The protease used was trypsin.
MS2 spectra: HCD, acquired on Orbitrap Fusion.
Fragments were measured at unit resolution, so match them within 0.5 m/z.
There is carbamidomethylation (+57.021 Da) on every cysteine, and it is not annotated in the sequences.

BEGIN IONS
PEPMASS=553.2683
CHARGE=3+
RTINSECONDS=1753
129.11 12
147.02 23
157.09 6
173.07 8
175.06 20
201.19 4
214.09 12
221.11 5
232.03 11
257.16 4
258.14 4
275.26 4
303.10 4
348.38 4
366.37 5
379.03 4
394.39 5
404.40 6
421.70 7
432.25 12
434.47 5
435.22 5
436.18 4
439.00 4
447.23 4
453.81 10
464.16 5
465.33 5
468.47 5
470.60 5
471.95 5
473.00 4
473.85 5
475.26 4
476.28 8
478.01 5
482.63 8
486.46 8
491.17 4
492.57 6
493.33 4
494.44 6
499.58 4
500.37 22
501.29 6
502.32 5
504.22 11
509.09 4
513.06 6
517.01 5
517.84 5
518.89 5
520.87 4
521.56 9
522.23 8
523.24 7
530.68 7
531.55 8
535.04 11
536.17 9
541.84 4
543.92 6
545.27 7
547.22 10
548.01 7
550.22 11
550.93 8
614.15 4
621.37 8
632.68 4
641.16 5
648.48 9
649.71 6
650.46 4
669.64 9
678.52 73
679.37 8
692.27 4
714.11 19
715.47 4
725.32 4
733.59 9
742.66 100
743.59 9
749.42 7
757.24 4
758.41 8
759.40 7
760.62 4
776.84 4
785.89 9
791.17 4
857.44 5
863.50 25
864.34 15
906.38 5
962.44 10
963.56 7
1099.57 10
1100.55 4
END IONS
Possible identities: no reliable match